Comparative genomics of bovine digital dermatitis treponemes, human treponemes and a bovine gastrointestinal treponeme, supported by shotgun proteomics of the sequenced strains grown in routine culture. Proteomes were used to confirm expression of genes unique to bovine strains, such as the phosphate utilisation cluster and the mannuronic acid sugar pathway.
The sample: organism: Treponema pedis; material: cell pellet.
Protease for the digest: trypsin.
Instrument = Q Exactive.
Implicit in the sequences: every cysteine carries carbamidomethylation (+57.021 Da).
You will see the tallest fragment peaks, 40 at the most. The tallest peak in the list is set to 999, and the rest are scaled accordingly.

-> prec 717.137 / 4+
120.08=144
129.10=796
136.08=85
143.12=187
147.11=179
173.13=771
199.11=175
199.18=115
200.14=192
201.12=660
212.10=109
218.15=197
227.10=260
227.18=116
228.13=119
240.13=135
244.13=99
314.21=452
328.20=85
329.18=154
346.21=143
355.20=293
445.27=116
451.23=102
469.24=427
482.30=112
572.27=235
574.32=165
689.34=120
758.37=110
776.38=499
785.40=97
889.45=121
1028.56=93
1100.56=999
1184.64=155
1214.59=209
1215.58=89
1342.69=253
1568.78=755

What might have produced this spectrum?
#1 SLLLSVKDDGVGIPEKNPNLSDEVQAK [99%]

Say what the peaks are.
129.10 [y1-H2O] | 147.11 [y1] | 173.13 [a2] | 199.11 [internal PE-CO] | 199.18 [internal LL-CO] | 200.14 [y2-H2O] | 201.12 [b2] | 212.10 [internal NP] | 218.15 [y2] | 227.10 [internal PE] | 227.18 [internal LL] | 228.13 [internal NL] | 244.13 [internal KD] | 314.21 [b3] | 328.20 [y3-H2O] | 329.18 [y3-NH3] | 346.21 [y3] | 355.20 [internal PEK] | 445.27 [y4] | 469.24 [internal PEKN] | 574.32 [y5] | 689.34 [y6] | 758.37 [y7-H2O] | 776.38 [y7] | 889.45 [y8] | 1028.56 [b10] | 1100.56 [y10] | 1184.64 [b12] | 1214.59 [y11] | 1342.69 [y12] | 1568.78 [y14]

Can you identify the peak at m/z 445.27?
The ion at m/z 445.27 is y4, corresponding to the last 4 residues (VQAK), charge 1+.